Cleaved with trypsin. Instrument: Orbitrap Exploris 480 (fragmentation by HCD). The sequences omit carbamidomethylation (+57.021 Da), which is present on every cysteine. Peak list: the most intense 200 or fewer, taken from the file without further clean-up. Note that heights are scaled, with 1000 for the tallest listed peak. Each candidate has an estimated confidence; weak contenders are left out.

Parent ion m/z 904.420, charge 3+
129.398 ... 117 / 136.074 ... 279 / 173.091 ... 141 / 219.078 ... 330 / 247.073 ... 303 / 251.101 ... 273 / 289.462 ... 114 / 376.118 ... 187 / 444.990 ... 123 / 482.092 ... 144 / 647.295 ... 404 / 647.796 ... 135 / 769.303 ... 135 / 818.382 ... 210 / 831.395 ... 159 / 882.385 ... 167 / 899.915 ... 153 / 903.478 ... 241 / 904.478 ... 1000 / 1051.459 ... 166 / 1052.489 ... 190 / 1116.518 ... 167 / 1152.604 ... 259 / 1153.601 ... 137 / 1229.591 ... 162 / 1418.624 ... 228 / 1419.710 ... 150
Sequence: DMEFVQYHPTGLPGSGILM[+15.9949]TEGCR (90%)
PTMs: oxidation on M19 | Matched intensity: 50% | Bond coverage: 8 of 23 | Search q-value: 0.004 | Precursor neutral mass: 2710.238 Da | Residues the ladder does not order: D1-M2, F4-Y7, P9-L12, P13-S15, G16-I17, M19-R24
Fragment ions:
mz,ion
647.295,y12^2
219.078,a2
247.073,b2
136.074,Imm-Y
1418.624,b12
818.382,y7-CH4SO
1052.489,y9
376.118,b3
882.385,y7
1229.591,y12-CH4SO
831.395,y16^2
899.915,y17^2
647.796,y12^2 iso1
769.303,y6